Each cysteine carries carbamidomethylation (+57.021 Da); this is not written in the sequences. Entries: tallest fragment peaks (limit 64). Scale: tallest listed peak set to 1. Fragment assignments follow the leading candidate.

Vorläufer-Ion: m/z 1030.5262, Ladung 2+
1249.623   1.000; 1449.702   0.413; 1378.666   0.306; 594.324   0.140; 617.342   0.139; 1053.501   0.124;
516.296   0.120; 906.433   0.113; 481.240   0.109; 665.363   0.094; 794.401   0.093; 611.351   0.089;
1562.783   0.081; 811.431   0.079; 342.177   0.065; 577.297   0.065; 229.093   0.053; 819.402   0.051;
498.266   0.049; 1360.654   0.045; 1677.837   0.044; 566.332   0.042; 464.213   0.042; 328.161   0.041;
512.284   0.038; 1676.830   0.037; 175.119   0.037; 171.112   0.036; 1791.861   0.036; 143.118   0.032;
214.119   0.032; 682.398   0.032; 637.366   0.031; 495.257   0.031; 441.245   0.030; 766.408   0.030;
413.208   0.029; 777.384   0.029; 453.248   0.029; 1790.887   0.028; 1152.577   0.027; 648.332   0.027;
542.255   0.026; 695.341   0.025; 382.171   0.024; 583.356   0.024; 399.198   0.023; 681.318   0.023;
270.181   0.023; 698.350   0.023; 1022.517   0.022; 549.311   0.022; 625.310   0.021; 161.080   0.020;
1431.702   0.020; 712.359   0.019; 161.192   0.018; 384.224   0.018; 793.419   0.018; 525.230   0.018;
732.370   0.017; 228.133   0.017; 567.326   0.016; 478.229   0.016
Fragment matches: a2 = 143.118 | b2 = 171.112 | y1 = 175.119 | int VN = 214.119 | int NL = 228.133 | int NN = 229.093 | b3 = 270.181 | int VNN = 328.161 | int NNL = 342.177 | b4 = 384.224 | int IVNN = 441.245 | b5-NH3 = 481.240 | b5 = 498.266 | y4 = 516.296 | a6 = 583.356 | b6-NH3 = 594.324 | b6 = 611.351 | y5 = 617.342 | y11²⁺ = 625.310 | b7-NH3 = 665.363 | y12-NH3²⁺ = 681.318 | y6 = 732.370 | b8-H2O = 793.419 | b8-NH3 = 794.401 | b8 = 811.431 | y7 = 819.402 | y8 = 906.433 | y9 = 1053.501 | y10 = 1152.577 | y11 = 1249.623 | y12-H2O = 1360.654 | y12 = 1378.666 | y13-H2O = 1431.702 | y13 = 1449.702 | y14 = 1562.783 | y15 = 1676.830 | y15 isotope = 1677.837 | y16 = 1790.887
Call: GIVNNLAEPVFSSDTPMIR (near certain)
Mods: none; Formula: C90H146N24O29S; Explained intensity: 83%; Bonds covered: 15 of 18; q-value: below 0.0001; Precursor neutral mass: 2059.038 Da; Residues the ladder does not order: G1-I2, P16-I18

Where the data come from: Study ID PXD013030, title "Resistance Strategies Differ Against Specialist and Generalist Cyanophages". Conditions of this sample: organism: Synechococcus; treatment: cyanophage infection. Protein cleavage by trypsin. These are HCD spectra acquired on Q Exactive.